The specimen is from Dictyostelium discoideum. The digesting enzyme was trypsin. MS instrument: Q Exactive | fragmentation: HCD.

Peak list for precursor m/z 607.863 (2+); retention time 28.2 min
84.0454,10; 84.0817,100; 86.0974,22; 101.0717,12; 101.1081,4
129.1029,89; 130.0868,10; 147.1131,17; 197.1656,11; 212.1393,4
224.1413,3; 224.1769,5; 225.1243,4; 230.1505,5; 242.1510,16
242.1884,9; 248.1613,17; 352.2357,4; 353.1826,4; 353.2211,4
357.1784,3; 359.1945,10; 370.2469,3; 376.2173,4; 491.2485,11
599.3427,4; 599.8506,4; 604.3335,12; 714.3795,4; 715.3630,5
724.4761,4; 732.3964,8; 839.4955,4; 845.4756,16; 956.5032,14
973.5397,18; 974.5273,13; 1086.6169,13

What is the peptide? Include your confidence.
KLQLQLDQTK
Confidence in the match: 99%
Next best: n/a

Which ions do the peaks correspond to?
{"imm(K-NH3)": 84.0817, "y1-H2O": 129.1029, "imm(L/I)": 86.0974, "y8": 973.5397, "y2": 248.1613, "y1": 147.1131, "int. LQ": 242.1510, "y7": 845.4756, "y8-NH3": 956.5032, "y9": 1086.6169, "y5": 604.3335, "imm(Q)": 101.0717, "y4": 491.2485, "y1-NH3": 130.0868, "imm(Q-NH3)": 84.0454, "y3-NH3": 359.1945, "b2": 242.1884, "y6": 732.3964, "b2-H2O": 224.1769, "y6-NH3": 715.3630, "y2-H2O": 230.1505, "y3": 376.2173, "b7": 839.4955, "precursor-NH3^2": 599.3427, "a1": 101.1081, "b3-NH3": 353.2211, "y6-H2O": 714.3795, "b3-H2O": 352.2357, "b6": 724.4761, "b3": 370.2469, "int. QLD": 357.1784}

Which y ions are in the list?
y1, y2, y3, y4, y5, y6, y7, y8 and y9.

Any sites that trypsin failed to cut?
1, after K1.

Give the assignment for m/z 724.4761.
Identity of m/z 724.4761: b6 - the first 6 residues (KLQLQL), charge 1+.